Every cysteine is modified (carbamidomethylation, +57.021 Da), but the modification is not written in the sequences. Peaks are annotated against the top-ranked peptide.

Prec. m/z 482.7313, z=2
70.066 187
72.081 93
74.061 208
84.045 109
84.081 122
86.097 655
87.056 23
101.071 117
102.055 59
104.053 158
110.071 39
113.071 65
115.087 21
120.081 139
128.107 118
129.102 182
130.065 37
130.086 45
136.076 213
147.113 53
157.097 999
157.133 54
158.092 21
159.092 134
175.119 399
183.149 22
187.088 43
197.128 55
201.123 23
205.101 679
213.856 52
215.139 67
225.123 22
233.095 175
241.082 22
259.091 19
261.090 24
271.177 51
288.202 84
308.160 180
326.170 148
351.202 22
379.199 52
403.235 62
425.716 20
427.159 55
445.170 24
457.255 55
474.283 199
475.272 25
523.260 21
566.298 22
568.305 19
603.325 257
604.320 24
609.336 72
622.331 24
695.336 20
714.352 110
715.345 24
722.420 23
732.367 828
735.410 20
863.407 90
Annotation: 175.119 y1 +R, 288.202 y2 +L, 474.283 y3 +W, 603.325 y4 +E, 732.367 y5 +E, 863.407 y6 +M, 233.095 b2 +TM, 158.092 y1-NH3, 271.177 y2-NH3, 457.255 y3-NH3, 714.352 y5-H2O, 715.345 y5-NH3, 74.061 a1, 205.101 a2, 241.082 int(EE-H2O), 259.091 int(EE), 261.090 int(ME), 427.159 int(EEW-H2O), 445.170 int(EEW), 84.045 immonium E-H2O, 86.097 immonium L/I, 102.055 immonium E, 104.053 immonium M, 159.092 immonium W
Peptide matches:
#1 TMEEWLR (0.99)
PTMs: none
Monoisotopic mass: 963.4484 Da
Mass error: -0.4 ppm
Explained intensity: 56%
Bond coverage: 6 of 6
Species: Dreissena polymorpha
Stretches of unproven order: none

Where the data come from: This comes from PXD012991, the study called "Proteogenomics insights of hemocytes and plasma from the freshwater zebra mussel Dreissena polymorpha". The material is from Dreissena polymorpha. Digest: trypsin. Data were collected on Q Exactive.